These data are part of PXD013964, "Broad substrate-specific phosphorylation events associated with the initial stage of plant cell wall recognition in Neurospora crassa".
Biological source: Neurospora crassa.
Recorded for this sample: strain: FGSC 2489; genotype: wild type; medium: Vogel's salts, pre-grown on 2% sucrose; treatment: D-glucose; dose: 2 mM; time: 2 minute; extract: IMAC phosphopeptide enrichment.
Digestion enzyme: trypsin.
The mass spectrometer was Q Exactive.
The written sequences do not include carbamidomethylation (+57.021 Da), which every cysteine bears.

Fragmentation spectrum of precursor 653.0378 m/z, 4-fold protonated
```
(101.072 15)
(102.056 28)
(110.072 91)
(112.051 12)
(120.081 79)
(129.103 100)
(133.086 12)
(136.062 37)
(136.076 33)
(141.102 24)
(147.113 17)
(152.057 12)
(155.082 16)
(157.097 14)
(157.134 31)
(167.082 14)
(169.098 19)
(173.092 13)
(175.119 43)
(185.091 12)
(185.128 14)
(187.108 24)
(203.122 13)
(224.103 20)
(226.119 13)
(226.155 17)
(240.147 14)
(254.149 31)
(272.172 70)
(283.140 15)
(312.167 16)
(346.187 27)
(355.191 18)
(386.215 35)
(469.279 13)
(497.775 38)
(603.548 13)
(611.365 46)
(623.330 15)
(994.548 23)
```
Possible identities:
- ALS(ph)PGFHEDDEHEAPGQTPKPNR | fairly confident, 90%
Modified residues: phosphorylation on S3
Theoretical neutral mass: 2608.1344 Da
Error: -4.7 ppm
Explained intensity: 46%
Bonds covered: 5 of 22
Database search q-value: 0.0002
Neutral mass: 2608.122 Da
Order not shown by the fragments: A1-L2, S3-A14, P15-T18, P19-K20, P21-N22
Fragment assignments:
```
(101.072 15) imm(Q)
(102.056 28) imm(E)
(110.072 91) imm(H)
(112.051 12) unknown
(120.081 79) imm(F)
(129.103 100) unknown
(133.086 12) unknown
(136.062 37) unknown
(136.076 33) unknown
(141.102 24) unknown
(147.113 17) unknown
(152.057 12) unknown
(155.082 16) unknown
(157.097 14) unknown
(157.134 31) a2
(167.082 14) unknown
(169.098 19) unknown
(173.092 13) unknown
(175.119 43) y1
(185.091 12) unknown
(185.128 14) b2
(187.108 24) unknown
(203.122 13) unknown
(224.103 20) unknown
(226.119 13) int. APG
(226.155 17) unknown
(240.147 14) unknown
(254.149 31) b3-H3PO4
(272.172 70) unknown
(283.140 15) int. PGQ
(312.167 16) unknown
(346.187 27) unknown
(355.191 18) unknown
(386.215 35) y3
(469.279 13) unknown
(497.775 38) y9++
(603.548 13) unknown
(611.365 46) y5
(623.330 15) unknown
(994.548 23) y9
```